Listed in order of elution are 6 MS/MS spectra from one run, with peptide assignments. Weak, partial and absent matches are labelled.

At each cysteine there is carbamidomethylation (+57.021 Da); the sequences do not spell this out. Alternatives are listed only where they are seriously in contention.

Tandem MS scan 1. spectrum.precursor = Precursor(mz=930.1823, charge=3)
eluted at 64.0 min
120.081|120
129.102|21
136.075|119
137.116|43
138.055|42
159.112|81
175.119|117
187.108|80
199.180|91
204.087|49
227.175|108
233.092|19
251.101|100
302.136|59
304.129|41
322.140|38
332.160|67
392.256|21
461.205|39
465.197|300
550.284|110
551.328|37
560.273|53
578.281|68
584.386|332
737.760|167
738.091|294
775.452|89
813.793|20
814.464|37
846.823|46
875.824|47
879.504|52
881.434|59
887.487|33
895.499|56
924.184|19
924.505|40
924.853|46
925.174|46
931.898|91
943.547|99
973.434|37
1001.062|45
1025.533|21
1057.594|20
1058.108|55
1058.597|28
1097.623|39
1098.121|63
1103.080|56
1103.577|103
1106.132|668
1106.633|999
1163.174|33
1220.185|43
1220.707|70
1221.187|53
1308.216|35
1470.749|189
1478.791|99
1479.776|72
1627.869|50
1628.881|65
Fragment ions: 175.12 [y1 +R], 584.39 [y5], 551.33 [y9^2], 879.50 [y15^2], 943.55 [y16^2 +K], 1001.06 [y17^2 +D], 1057.59 [y18^2 +L], 1106.13 [y19^2 +P], 1220.19 [y21^2 +DI], 813.79 [y21^3], 875.82 [y23^3 +SV], 251.10 [b2 +YS], 465.20 [b4 +VD], 578.28 [b5 +I], 1103.08 [b19^2], 1097.62 [y19-NH3^2], 233.09 [b2-H2O], 332.16 [b3-H2O], 560.27 [b5-H2O], 550.28 [a5], 924.18 [p-H2O^3], 924.51 [p-NH3^3], 302.14 [int SVD], 120.08 [immonium F], 136.08 [immonium Y], 1098.12 [y19-NH3^2 isotope], 1103.58 [b19^2 isotope], 1106.63 [y19^2 isotope]
Best match: YSVDIPLDKTVVNKDVFRDPALKR, probable
Error: -1.2 ppm

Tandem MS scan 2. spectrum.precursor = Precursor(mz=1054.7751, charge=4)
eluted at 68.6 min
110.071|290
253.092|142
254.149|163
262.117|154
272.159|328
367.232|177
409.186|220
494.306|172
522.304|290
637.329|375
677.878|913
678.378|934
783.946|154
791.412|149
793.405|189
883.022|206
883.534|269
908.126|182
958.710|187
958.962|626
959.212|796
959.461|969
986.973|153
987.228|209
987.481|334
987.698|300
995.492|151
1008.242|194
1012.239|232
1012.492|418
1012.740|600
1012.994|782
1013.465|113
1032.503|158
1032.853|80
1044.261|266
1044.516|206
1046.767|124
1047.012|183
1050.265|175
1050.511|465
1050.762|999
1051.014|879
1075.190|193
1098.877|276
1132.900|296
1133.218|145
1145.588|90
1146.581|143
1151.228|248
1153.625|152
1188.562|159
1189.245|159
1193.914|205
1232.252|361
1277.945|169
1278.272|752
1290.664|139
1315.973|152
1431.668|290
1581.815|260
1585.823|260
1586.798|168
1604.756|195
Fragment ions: 677.88 [y12^2], 908.13 [y23^3], 1151.23 [y30^3], 1193.91 [y31^3 +Q], 1232.25 [y32^3 +D], 1277.95 [y33^3 +H], 1012.24 [y35^4 +TL], 272.16 [b3 +AVT], 522.30 [b5 +LH], 637.33 [b6 +D], 1431.67 [b25^2], 1581.82 [y14-NH3], 791.41 [y14-NH3^2], 1145.59 [y19-NH3^2], 254.15 [b3-H2O], 367.23 [b4-H2O], 494.31 [a5], 1050.27 [p-H2O^4], 1050.51 [p-NH3^4], 110.07 [immonium H], 678.38 [y12^2 isotope], 1012.49 [y35^4 isotope], 1012.74 [y35^4 2nd isotope], 1012.99 [y35^4 3rd isotope], 1050.76 [p-NH3^4 isotope], 1051.01 [p-NH3^4 2nd isotope]
Best match: AVTLHDQGTAQWADLSSQFYLREEDIGKNRAEVSQPR, possible

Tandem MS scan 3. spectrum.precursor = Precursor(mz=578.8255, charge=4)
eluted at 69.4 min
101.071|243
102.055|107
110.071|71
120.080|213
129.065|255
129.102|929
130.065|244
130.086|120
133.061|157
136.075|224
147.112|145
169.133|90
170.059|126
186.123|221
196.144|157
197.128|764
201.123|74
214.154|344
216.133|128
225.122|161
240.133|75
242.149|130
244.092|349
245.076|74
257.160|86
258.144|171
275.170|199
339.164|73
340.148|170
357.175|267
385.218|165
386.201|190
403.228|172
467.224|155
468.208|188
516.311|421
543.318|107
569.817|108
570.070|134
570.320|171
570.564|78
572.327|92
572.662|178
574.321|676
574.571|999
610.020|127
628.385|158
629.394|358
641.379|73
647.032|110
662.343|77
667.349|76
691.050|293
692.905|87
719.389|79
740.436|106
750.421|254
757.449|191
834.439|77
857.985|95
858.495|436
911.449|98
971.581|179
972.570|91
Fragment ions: 147.11 [y1 +K], 275.17 [y2 +Q], 403.23 [y3 +Q], 516.31 [y4 +I], 629.39 [y5 +I], 757.45 [y6 +Q], 858.50 [y7 +T], 971.58 [y8 +L], 628.39 [y11^2 +VGK], 692.91 [y12^2 +E], 750.42 [y13^2 +D], 543.32 [y14^3 +K], 857.99 [y15^2 +S], 572.33 [y15^3], 610.02 [y16^3 +L], 691.05 [y18^3 +DQ], 242.15 [b2 +QI], 357.18 [b3 +D], 129.10 [y1-H2O], 130.09 [y1-NH3], 257.16 [y2-H2O], 258.14 [y2-NH3], 385.22 [y3-H2O], 386.20 [y3-NH3], 225.12 [b2-NH3], 339.16 [b3-H2O], 340.15 [b3-NH3], 467.22 [b4-H2O], 468.21 [b4-NH3], 911.45 [b8-NH3], 662.34 [b12-H2O^2], 101.07 [a1], 214.15 [a2], 574.32 [p-H2O^4], 574.57 [p-NH3^4], 186.12 [int GK], 201.12 [int LS], 216.13 [int SK], 244.09 [int DQ], 245.08 [int DE], 102.06 [immonium E], 572.66 [y15^3 isotope]
Best match: QIDQLSKDEVGKLTQIIQQK, confident
Error: -0.8 ppm

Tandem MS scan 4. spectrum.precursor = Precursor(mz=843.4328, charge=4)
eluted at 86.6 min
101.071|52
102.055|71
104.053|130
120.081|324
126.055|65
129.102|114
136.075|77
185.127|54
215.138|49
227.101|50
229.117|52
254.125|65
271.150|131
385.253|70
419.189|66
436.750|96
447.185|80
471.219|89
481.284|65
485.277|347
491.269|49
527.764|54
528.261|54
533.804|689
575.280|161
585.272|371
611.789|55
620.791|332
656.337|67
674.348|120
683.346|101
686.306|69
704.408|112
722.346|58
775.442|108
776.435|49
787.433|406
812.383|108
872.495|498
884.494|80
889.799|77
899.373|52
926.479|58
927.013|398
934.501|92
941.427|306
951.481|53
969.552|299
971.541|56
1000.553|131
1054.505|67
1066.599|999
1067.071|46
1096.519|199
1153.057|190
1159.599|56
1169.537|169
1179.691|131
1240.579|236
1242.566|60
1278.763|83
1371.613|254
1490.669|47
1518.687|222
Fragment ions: 385.25 [y3 +PIR], 704.41 [y6 +GYV], 775.44 [y7 +A], 872.50 [y8 +P], 436.75 [y8^2], 969.55 [y9 +P], 485.28 [y9^2], 1066.60 [y10 +P], 533.80 [y10^2], 1179.69 [y11 +L], 1278.76 [y12 +V], 927.01 [y17^2], 1000.55 [y18^2 +F], 271.15 [b2 +NR], 481.28 [b4 +PL], 683.35 [b6 +SD], 812.38 [b7 +E], 941.43 [b8 +E], 471.22 [b8^2], 1054.51 [b9 +L], 527.76 [b9^2], 1169.54 [b10 +D], 585.27 [b10^2], 1240.58 [b11 +A], 620.79 [b11^2], 1371.61 [b12 +M], 686.31 [b12^2], 1518.69 [b13 +F], 1096.52 [b19^2], 1153.06 [b20^2 +L], 254.13 [b2-NH3], 611.79 [b11-H2O^2], 227.10 [int PE], 229.12 [int LD], 447.19 [int PEGY], 575.28 [int PEGYK], 674.35 [int PEGYKV], 102.06 [immonium E], 104.05 [immonium M], 120.08 [immonium F], 136.08 [immonium Y], 528.26 [b9^2 isotope]
Best match: NRPLSDEELDAMFPEGYKVLPPPAGYVPIR, confident
Error: -1.4 ppm

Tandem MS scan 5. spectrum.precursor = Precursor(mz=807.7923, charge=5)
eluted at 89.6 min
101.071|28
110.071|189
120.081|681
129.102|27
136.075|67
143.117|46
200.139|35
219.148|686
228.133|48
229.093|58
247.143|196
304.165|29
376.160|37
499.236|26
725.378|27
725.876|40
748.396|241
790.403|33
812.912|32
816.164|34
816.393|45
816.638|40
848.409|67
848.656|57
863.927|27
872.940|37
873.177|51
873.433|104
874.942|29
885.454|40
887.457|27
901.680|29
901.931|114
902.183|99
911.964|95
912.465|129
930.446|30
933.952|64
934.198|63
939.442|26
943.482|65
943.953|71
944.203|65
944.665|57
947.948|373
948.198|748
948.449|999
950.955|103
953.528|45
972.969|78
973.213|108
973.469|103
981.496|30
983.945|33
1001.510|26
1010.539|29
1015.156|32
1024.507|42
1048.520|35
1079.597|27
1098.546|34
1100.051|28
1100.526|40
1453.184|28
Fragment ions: 748.40 [y6], 885.45 [y7 +H], 1048.52 [y8 +Y], 911.96 [y15^2], 973.47 [y24^3], 247.14 [b2 +FV], 304.17 [b3 +G], 219.15 [a2], 101.07 [immonium Q], 110.07 [immonium H], 120.08 [immonium F], 136.08 [immonium Y], 912.47 [y15^2 isotope]
Best match: FVGQDVEGERMEIVELEDHPFFVGVQYHPEFLSR, possible

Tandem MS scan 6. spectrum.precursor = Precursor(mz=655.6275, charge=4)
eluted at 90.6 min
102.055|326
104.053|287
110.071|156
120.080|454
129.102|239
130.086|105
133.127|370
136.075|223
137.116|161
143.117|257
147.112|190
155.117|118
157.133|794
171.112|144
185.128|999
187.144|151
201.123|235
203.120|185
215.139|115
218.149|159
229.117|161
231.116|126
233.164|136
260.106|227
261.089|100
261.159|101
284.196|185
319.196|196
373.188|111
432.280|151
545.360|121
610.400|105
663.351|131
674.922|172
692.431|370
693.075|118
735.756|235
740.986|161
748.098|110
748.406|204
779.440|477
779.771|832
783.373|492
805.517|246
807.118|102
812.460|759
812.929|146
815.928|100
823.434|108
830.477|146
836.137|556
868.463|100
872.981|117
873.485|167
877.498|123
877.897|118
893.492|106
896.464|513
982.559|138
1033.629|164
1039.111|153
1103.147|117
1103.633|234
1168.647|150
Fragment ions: 147.11 [y1 +K], 218.15 [y2 +A], 319.20 [y3 +T], 432.28 [y4 +L], 545.36 [y5 +I], 692.43 [y6 +F], 805.52 [y7 +L], 1033.63 [y9 +DL], 830.48 [y15^2], 735.76 [y19^3], 1168.65 [y20^2 +M], 779.44 [y20^3], 812.46 [y21^3 +V], 836.14 [y22^3 +A], 185.13 [b2 +IA], 284.20 [b3 +V], 129.10 [y1-H2O], 130.09 [y1-NH3], 201.12 [y2-NH3], 157.13 [a2], 143.12 [int AV-CO], 171.11 [int AV], 187.14 [int LT-CO], 203.12 [int VM-CO], 215.14 [int LT], 229.12 [int DL], 231.12 [int VM], 233.16 [int LF-CO], 261.09 [int ME], 261.16 [int LF], 102.06 [immonium E], 104.05 [immonium M], 120.08 [immonium F], 779.77 [y20^3 isotope]
Best match: IAVMELFRPKGESKDLLFILTAK, confident
Error: -2.3 ppm

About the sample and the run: The sample derives from Homo sapiens. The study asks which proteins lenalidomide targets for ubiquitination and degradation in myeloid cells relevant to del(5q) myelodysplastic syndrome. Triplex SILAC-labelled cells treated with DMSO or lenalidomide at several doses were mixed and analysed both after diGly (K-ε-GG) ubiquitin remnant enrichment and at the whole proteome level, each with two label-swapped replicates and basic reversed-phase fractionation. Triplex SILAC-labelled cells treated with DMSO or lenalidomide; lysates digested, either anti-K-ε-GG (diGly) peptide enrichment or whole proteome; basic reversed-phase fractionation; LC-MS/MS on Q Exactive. Sample details: extract: whole proteome; method: triplex SILAC (light/medium/heavy), basic reversed-phase fractionation, Q Exactive; silac mix: light lenalidomide 1 uM, medium lenalidomide 10 uM, heavy DMSO; fraction: 15. Proteins were proteolysed with trypsin. Ion dissociation was performed by HCD.